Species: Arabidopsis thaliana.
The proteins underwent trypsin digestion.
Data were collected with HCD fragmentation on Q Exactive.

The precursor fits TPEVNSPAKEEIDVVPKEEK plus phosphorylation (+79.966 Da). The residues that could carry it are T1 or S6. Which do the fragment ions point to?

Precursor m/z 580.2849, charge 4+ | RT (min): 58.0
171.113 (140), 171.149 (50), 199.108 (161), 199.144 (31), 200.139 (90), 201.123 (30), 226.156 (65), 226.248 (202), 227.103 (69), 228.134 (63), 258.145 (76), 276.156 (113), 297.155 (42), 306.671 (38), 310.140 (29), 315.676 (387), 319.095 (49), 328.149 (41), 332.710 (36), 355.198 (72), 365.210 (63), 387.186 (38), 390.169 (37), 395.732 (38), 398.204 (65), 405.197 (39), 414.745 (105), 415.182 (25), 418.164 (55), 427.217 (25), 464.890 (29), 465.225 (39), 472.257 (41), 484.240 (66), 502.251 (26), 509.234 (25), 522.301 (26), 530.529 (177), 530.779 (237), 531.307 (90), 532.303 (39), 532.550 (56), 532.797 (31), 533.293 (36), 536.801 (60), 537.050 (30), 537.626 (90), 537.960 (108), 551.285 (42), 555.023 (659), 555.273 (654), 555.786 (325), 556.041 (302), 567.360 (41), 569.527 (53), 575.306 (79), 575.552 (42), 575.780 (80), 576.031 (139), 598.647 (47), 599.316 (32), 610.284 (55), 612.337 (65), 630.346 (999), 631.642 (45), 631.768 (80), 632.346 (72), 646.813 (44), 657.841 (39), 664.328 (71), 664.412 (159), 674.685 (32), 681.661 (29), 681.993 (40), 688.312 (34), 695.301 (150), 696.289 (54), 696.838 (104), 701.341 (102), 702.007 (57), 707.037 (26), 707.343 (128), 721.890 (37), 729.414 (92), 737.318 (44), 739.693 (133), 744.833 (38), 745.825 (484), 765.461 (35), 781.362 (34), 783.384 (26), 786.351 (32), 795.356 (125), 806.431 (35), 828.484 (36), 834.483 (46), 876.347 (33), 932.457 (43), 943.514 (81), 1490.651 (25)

S6 bears the modification, and the peptide is TPEVNS(+79.97)PAKEEIDVVPKEEK. What is seen for b(2)+ at 199.108, y(17)+++ at 664.328 and y(19)+++ at 739.693 fits S6 and does not fit T1.

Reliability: 99%
Annotated peaks: 171.113 a(2)+ | 171.149 int. VV-CO | 199.108 b(2)+ | 199.144 int. VV | 200.139 int. AK | 226.156 int. PK | 227.103 int. PE | 258.145 y(2)-H2O+ | 276.156 y(2)+ | 306.671 y(5)-H2O++ | 310.140 b(3)-H2O+ | 315.676 y(5)++ | 328.149 b(3)+ | 355.198 int. PKE | 365.210 y(6)++ | 387.186 y(3)-H2O+ | 405.197 y(3)+ | 414.745 y(7)++ | 427.217 b(4)+ | 472.257 y(8)++ | 484.240 int. PKEE | 533.293 y(4)+ | 537.626 y(14)+++ | 537.960 y(14)+++ isotope | 555.023 y(19)++++ | 555.273 int. PAKEE | 555.786 precursor-H3PO4++++ | 556.041 precursor-H3PO4++++ isotope | 575.780 precursor-H2O++++ | 576.031 precursor-NH3++++ | 610.284 b(6)-H3PO4+ | 612.337 y(5)-H2O+ | 630.346 y(5)+ | 631.768 b(11)++ | 657.841 y(11)++ | 664.328 y(17)+++ | 681.661 b(18)+++ | 681.993 b(18)+++ isotope | 688.312 b(12)++ | 696.838 b(13)-H3PO4++ | 707.343 y(18)+++ | 721.890 y(12)++ | 729.414 y(6)+ | 739.693 y(19)+++ | 745.825 b(13)++ | 786.351 b(14)-H2O++ | 795.356 b(14)++ | 828.484 y(7)+ | 876.347 b(8)+ | 943.514 y(8)+ | 1490.651 b(13)+